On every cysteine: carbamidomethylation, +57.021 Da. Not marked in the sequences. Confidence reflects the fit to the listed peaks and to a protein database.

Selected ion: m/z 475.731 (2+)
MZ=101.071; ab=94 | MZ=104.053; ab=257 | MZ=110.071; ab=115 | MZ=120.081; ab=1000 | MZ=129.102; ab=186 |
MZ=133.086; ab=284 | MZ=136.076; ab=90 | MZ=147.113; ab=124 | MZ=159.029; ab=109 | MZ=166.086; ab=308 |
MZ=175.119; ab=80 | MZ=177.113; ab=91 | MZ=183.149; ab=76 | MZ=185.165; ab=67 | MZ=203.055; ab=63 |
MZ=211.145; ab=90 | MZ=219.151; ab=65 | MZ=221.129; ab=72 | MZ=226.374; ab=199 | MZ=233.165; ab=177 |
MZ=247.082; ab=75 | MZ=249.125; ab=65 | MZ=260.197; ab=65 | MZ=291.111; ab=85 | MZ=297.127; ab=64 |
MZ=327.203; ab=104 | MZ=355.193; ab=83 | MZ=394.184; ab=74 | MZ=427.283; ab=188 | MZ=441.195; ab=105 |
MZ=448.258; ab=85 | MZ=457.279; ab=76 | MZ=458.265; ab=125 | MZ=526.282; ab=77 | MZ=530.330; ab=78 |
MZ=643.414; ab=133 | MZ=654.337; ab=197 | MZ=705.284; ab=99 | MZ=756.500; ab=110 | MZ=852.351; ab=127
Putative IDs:
1) FLGHAQMF, 0.45
Explained peaks: 101.071 -> immonium Q | 104.053 -> immonium M | 110.071 -> immonium H | 120.081 -> immonium F | 166.086 -> y(1) | 233.165 -> a(2) | 297.127 -> y(2) | 394.184 -> internal GHAQ | 526.282 -> b(5) | 654.337 -> b(6)

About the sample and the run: Derived from Homo sapiens. Conditions of this sample: strain: MCF7; material: cells; extract: pan-14-3-3 immunoprecipitation. Proteolysis was carried out with trypsin. Setup: Orbitrap Exploris 480, HCD.